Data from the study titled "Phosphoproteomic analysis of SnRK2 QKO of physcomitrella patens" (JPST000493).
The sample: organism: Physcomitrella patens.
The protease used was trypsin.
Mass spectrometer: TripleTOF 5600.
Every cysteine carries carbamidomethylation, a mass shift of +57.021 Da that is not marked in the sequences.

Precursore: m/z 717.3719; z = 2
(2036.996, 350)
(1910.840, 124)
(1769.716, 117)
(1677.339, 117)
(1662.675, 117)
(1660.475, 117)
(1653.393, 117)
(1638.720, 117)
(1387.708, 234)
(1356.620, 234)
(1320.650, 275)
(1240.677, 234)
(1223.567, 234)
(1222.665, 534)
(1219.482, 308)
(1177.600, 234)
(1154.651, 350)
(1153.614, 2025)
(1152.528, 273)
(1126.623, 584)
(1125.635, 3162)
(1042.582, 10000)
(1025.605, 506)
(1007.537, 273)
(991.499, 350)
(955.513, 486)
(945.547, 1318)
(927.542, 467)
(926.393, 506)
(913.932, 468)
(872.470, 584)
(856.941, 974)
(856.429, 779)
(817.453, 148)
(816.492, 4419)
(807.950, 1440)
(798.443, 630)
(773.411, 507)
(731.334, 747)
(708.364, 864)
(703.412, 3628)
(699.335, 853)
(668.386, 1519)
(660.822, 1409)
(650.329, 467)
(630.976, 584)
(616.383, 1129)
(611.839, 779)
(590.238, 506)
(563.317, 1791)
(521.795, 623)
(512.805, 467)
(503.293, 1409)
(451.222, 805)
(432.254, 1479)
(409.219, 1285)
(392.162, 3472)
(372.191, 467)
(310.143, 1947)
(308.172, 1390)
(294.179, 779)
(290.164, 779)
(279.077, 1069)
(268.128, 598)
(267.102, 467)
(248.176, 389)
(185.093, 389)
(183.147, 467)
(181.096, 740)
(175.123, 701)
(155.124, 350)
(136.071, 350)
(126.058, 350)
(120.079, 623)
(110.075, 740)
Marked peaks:
1042.58,y10
816.49,y8
703.41,y7
392.16,b3
1125.64,y11-H3PO4
563.32,y11-H3PO4++
668.39,prec-H3PO4++
432.25,y4
503.29,y5
660.82,y12++
945.55,y9
616.38,y6
708.36,prec-H2O++
294.18,b3-H3PO4
611.84,y12-H3PO4++
731.33,b6
521.80,y10++
1222.67,y12-H3PO4
183.15,a2
927.54,y9-H2O
1320.65,y12
Putative IDs:
1) IPT(+79.97)PEISLAGTVR | 0.99
Elemental formula: C60H105N16O22P | Theoretical neutral mass: 1432.7327 Da | Mass error: -2.4 ppm | Explained intensity: 57% | Bonds covered: 8 of 12 | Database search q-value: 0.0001 | Measured neutral mass: 1432.729 Da | Order not shown by the fragments: P2-T3, G10-R13